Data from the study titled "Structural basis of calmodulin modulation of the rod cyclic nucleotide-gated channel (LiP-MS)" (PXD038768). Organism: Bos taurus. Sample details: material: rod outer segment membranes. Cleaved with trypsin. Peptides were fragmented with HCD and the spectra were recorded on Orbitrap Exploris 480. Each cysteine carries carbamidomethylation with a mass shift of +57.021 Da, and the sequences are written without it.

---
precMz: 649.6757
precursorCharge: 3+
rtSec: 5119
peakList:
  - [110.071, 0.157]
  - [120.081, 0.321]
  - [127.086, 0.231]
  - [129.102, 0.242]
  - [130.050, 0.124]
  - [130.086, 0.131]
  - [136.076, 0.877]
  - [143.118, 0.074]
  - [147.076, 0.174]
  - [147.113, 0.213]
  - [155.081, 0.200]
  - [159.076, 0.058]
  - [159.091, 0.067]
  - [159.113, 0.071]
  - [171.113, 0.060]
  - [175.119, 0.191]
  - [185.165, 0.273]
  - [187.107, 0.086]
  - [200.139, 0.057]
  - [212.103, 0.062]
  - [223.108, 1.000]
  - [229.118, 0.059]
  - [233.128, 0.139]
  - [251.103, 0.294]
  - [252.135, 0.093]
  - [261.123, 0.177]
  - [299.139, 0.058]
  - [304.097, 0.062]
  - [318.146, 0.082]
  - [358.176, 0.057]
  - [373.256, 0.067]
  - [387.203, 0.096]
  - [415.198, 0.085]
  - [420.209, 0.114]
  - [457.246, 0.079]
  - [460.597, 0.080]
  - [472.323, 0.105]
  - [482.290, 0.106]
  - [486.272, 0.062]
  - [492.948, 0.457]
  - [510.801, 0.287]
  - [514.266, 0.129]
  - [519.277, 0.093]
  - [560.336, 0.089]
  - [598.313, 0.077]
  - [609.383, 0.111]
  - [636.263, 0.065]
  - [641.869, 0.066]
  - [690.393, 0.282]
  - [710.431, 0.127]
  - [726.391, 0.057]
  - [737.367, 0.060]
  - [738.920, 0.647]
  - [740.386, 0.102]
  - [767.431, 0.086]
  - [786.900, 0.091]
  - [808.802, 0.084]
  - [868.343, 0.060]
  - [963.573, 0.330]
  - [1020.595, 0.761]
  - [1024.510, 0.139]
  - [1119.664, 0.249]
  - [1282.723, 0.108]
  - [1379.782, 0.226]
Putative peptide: SYYGPPYVGPGVTHVVVR
ID confidence: firm
Competing matches: none found
PTMs: none | Molecular formula: C92H135N23O24 | Monoisotopic mass: 1946.0050 Da | Precursor error: +0.1 ppm | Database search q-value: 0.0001 | Observed mass: 1946.005 Da | Residues whose order the peaks leave open: S1-Y2, P10-V12
Labelled peaks:
y(1): 175.119
y(3): 373.256
y(4): 472.323
y(5): 609.383
y(6): 710.431
y(9): 963.573
y(9)++: 482.290
y(10): 1020.595
y(10)++: 510.801
y(11): 1119.664
y(11)++: 560.336
y(12): 1282.723
y(12)++: 641.869
y(13): 1379.782
y(13)++: 690.393
y(14)++: 738.920
y(15)++: 767.431
b(2): 251.103
a(2): 223.108
int. GP-CO: 127.086
int. GP: 155.081
int. GPG: 212.103
int. PY-CO: 233.128
int. GPP: 252.135
int. PY: 261.123
int. YGP: 318.146
int. PPY: 358.176
int. YGPP: 415.198
int. PPYV: 457.246
int. PPYVG: 514.266
imm. H: 110.071
imm. Y: 136.076